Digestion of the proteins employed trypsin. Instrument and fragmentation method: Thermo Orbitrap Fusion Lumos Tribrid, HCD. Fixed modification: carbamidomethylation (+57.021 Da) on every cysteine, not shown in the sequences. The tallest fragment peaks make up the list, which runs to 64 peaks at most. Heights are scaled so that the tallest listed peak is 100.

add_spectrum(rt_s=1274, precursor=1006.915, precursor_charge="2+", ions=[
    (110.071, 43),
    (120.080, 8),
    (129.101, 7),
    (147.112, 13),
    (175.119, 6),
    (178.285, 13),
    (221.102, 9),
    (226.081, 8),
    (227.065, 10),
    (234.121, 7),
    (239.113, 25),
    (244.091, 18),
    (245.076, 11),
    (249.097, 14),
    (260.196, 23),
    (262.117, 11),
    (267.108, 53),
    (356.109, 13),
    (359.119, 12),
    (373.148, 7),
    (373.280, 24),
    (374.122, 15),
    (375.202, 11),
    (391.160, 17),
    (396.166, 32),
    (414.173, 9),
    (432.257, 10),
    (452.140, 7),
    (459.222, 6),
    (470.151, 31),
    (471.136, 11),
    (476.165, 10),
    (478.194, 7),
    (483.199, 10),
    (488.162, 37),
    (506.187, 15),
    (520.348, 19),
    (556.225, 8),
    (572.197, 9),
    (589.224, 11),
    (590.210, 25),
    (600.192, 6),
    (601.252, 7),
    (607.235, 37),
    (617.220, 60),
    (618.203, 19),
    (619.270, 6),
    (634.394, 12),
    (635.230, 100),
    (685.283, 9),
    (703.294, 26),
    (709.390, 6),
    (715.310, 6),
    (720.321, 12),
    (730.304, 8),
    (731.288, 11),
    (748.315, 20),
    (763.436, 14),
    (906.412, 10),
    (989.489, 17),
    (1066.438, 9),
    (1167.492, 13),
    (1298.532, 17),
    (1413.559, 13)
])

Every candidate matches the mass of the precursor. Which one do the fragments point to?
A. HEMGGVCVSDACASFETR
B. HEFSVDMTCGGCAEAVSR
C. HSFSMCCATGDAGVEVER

Candidate B: HEFSVDMTCGGCAEAVSR.

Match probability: 99%
Peak assignments: 175.119 y1, 432.257 y4, 906.412 y9, 1066.438 y10, 1167.492 y11, 1298.532 y12, 1413.559 y13, 267.108 b2, 414.173 b3, 715.310 b6, 249.097 b2-H2O, 396.166 b3-H2O, 483.199 b4-H2O, 239.113 a2, 110.071 H immonium, 120.080 F immonium